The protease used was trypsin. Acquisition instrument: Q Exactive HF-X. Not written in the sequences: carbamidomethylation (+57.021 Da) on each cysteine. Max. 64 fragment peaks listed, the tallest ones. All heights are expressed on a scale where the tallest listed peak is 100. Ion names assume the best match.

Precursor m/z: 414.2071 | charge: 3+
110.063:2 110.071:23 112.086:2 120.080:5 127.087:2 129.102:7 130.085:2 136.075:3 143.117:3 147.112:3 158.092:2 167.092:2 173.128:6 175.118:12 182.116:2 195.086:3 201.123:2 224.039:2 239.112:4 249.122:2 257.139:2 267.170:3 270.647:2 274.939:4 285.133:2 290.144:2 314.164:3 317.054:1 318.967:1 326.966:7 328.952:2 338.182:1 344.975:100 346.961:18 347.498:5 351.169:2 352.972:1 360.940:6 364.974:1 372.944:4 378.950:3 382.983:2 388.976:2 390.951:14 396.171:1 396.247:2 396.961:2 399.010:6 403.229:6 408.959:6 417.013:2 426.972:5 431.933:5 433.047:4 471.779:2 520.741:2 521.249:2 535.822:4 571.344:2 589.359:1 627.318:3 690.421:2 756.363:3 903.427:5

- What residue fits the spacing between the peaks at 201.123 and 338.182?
  Observed difference: 137.059. Matching residue: histidine (H). Residue mass: 137.059.

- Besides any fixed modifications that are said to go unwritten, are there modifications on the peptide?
  The answer is no.

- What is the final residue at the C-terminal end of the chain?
  R, that is, arginine.

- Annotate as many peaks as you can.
  110.07: immonium H; 112.09: immonium R-NH3; 120.08: immonium F; 158.09: y1-NH3+; 173.13: a2+; 175.12: y1+; 201.12: b2+; 270.65: y4++; 290.14: y2+; 314.16: y5++; 338.18: b3+; 347.50: y8+++; 351.17: b6++; 403.23: y3+; 520.74: y8++; 627.32: y5+; 756.36: y6+; 903.43: y7+

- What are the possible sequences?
  VTHFESHIDR [99%]